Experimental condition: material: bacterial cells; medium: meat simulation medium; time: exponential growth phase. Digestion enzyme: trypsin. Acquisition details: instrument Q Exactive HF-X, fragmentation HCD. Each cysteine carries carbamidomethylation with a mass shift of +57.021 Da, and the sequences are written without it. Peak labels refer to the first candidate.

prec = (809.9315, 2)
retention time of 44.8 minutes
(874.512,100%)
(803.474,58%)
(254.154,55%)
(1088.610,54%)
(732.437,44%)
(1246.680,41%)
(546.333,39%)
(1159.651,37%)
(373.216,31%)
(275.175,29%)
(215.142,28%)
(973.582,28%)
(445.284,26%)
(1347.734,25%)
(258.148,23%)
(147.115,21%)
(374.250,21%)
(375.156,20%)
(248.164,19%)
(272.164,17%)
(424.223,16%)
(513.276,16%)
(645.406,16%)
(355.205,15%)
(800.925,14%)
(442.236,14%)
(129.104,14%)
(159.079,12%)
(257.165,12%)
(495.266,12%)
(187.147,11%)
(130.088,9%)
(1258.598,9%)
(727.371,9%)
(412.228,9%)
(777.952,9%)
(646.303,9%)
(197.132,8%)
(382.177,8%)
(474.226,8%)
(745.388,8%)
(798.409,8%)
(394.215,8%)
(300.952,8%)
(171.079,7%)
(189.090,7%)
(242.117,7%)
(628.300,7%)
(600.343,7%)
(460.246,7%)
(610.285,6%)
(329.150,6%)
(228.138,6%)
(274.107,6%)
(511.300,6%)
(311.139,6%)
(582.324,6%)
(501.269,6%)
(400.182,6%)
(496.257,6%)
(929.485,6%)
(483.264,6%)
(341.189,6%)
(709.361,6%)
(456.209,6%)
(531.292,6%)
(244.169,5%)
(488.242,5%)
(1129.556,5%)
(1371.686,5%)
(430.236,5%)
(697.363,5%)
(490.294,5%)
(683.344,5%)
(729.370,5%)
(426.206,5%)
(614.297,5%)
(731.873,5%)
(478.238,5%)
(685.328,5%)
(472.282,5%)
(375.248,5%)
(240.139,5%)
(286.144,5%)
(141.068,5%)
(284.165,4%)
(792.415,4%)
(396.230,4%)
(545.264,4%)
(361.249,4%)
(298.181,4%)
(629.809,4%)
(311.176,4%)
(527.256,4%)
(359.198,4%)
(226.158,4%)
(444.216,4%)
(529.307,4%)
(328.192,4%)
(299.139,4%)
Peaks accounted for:
147.12	y1+
248.16	y2+
361.25	y3+
490.29	y4+
729.37	b6+
929.49	b8+
1129.56	b10+
1258.60	b11+
629.81	b11++
1371.69	b12+
129.10	y1-H2O+
130.09	y1-NH3+
472.28	y4-H2O+
800.93	precursor-H2O++
Best match: ETNRIDTVAEELTK - 90%
Molecular formula: C67H115N19O27 | Calculated monoisotopic mass: 1617.8210 Da | Precursor error: +17.0 ppm | Bonds covered: 6 of 13 | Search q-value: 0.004 | From protein: 3-phosphoshikimate 1-carboxyvinyltransferase (aroA, A0A2X0RXE0) | Measured neutral mass: 1617.848 Da | Residues the ladder does not order: E1-D6, T7-V8, A9-E10
Likely interfering peptide: GTITSADVAASVTAVQK, charge 2, m/z 809.95; its peaks: b2+ 159.08, b3+ 272.16, y2+ 275.18, b4+ 373.22, y4+ 445.28, b5+ 460.25, y5+ 546.33, y6+ 645.41, y7+ 732.44, b8+ 745.39, y8+ 803.47, y9+ 874.51, y10+ 973.58, y11+ 1088.61, y12+ 1159.65, y13+ 1246.68, y14+ 1347.73